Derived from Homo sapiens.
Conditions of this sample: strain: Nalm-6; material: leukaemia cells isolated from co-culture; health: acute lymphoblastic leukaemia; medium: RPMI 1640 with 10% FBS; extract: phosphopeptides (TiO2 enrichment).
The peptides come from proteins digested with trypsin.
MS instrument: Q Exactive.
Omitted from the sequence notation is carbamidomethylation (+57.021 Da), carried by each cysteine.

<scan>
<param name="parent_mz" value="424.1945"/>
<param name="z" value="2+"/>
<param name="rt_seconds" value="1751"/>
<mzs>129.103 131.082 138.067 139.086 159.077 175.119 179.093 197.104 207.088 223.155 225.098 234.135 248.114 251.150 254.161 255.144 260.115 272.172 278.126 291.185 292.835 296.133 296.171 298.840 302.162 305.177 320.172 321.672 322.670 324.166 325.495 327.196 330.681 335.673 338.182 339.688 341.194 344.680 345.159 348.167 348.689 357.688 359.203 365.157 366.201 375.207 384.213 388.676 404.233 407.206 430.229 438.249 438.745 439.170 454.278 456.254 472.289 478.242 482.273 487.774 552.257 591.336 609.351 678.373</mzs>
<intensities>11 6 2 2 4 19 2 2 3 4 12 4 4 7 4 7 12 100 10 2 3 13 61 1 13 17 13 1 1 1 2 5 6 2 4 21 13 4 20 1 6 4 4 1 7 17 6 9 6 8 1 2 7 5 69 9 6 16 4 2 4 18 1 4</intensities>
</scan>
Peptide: ASHLS(ph)PR
Confidence: moderate
Not ruled out: ASHIS(ph)PR - very weak
Mass alone cannot separate the I and L versions.
Neutral mass: 846.374 Da
Fragment ions for the leading candidate: y1 at 175.119, y2 at 272.172, y3 at 439.170, y4 at 552.257, y5²⁺ at 345.159, y6²⁺ at 388.676, b2 at 159.077, b3 at 296.133, y2-H2O at 254.161, y2-NH3 at 255.144, y3-H3PO4 at 341.194, y4-H3PO4 at 454.278, y5-H3PO4 at 591.336, y5-H3PO4²⁺ at 296.171, y6-H3PO4 at 678.373, y6-H3PO4²⁺ at 339.688, b3-H2O at 278.126, b5-H3PO4 at 478.242, a2 at 131.082, parent-H3PO4²⁺ at 375.207, int(SH-CO) at 197.104, int(SH-H2O) at 207.088, int(HL-CO) at 223.155, int(SH) at 225.098, int(HL) at 251.150, int(SHL-H2O) at 320.172, int(SHL) at 338.182